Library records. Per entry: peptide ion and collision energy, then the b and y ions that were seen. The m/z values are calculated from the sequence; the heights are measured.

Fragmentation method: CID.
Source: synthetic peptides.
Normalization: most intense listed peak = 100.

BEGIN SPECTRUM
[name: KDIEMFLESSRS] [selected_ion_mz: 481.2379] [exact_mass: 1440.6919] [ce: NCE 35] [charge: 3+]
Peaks
ion 175.10: 1 "y3++"
ion 179.11: 1 "b3++"
ion 218.61: 3 "y4++"
ion 244.13: 1 "b2"
ion 262.15: 7 "y2"
ion 283.13: 9 "y5++"
ion 309.15: 1 "b5++"
ion 339.67: 21 "y6++"
ion 349.18: 18 "y3"
ion 357.21: 3 "b3"
ion 382.69: 17 "b6++"
ion 413.21: 8 "y7++"
ion 436.22: 61 "y4"
ion 439.23: 66 "b7++"
ion 486.26: 4 "b4"
ion 503.75: 63 "b8++"
ion 543.25: 2 "y9++"
ion 547.27: 48 "b9++"
ion 565.26: 72 "y5"
ion 590.78: 6 "b10++"
ion 617.30: 22 "b5"
ion 668.83: 100 "b11++"
ion 678.34: 14 "y6"
ion 764.36: 60 "b6"
ion 825.41: 1 "y7"
ion 877.45: 17 "b7"
ion 1006.49: 2 "b8"
ion 1093.52: 1 "b9"
END SPECTRUM

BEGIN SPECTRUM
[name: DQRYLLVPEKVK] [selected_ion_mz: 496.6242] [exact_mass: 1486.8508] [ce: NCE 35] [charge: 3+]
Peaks
ion 147.11: 1 "y1"
ion 200.60: 1 "b3++"
ion 244.09: 1 "b2"
ion 246.18: 1 "y2"
ion 252.16: 1 "y4++"
ion 282.13: 1 "b4++"
ion 300.69: 33 "y5++"
ion 338.67: 2 "b5++"
ion 350.22: 6 "y6++"
ion 374.28: 5 "y3"
ion 395.22: 14 "b6++"
ion 400.19: 1 "b3"
ion 444.75: 21 "b7++"
ion 463.31: 1 "y8++"
ion 503.32: 2 "y4"
ion 557.80: 1 "b9++"
ion 563.26: 1 "b4"
ion 600.37: 100 "y5"
ion 622.89: 2 "y10++"
ion 671.38: 4 "b11++"
ion 676.34: 8 "b5"
ion 699.44: 8 "y6"
ion 789.43: 35 "b6"
ion 812.52: 2 "y7"
ion 888.49: 16 "b7"
END SPECTRUM

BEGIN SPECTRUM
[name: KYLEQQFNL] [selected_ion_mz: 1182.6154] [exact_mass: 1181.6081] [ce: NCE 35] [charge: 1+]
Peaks
ion 393.21: 1 "y3"
ion 405.25: 2 "b3"
ion 521.27: 3 "y4"
ion 534.29: 13 "b4"
ion 649.33: 11 "y5"
ion 662.35: 27 "b5"
ion 778.37: 8 "y6"
ion 790.41: 45 "b6"
ion 891.46: 11 "y7"
ion 937.48: 98 "b7"
ion 1051.52: 100 "b8"
ion 1054.52: 21 "y8"
END SPECTRUM